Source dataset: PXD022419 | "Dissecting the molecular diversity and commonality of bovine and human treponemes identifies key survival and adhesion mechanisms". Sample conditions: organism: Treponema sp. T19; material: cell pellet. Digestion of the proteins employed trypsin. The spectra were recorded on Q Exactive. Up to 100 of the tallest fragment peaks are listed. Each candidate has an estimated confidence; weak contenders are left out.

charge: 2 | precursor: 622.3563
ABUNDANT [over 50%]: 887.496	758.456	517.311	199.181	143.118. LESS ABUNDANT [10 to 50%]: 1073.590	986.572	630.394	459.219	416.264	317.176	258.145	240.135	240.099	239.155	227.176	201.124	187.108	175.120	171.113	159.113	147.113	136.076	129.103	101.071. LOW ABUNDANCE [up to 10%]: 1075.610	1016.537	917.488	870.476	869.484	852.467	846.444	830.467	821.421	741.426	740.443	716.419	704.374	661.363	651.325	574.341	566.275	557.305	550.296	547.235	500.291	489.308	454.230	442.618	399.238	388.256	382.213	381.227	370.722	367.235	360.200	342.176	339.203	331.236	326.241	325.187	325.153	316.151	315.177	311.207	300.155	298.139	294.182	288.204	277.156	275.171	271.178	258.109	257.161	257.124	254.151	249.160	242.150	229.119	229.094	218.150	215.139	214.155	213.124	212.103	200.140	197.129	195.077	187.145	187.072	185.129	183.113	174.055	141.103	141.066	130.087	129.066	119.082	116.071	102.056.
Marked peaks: 175.120 y1+ +R; 288.204 y2+ +L; 416.264 y3+ +Q; 517.311 y4+ +T; 630.394 y5+ +I; 758.456 y6+ +Q; 887.496 y7+ +E; 986.572 y8+ +V; 1073.590 y9+ +S; 171.113 b2+ +GL; 258.145 b3+ +S; 271.178 y2-NH3+; 399.238 y3-NH3+; 500.291 y4-NH3+; 740.443 y6-H2O+; 741.426 y6-NH3+; 370.722 y6-H2O++; 869.484 y7-H2O+; 870.476 y7-NH3+; 240.135 b3-H2O+; 339.203 b4-H2O+; 143.118 a2+; 159.113 int(SV-CO); 183.113 int(LS-H2O); 187.108 int(SV); 187.145 int(IT-CO); 197.129 int(IT-H2O); 201.124 int(LS); 214.155 int(QI-CO); 215.139 int(IT); 229.119 int(VE); 240.099 int(EQ-H2O); 242.150 int(QI); 258.109 int(EQ); 298.139 int(SVE-H2O); 316.151 int(SVE); 101.071 imm(Q); 102.056 imm(E)
Proposed sequence: GLSVEQITQLR (confidence 0.99)
Mods: none | Molecular formula: C53H94N16O18 | Precursor error: +3.9 ppm | Share of listed intensity explained: 65% | Bonds covered: 9 of 10 | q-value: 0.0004 | From protein: Large ribosomal subunit protein uL10 (rplJ, A0AA87NLT9) | Position in protein: 36-46 | Residues whose order the peaks leave open: G1-L2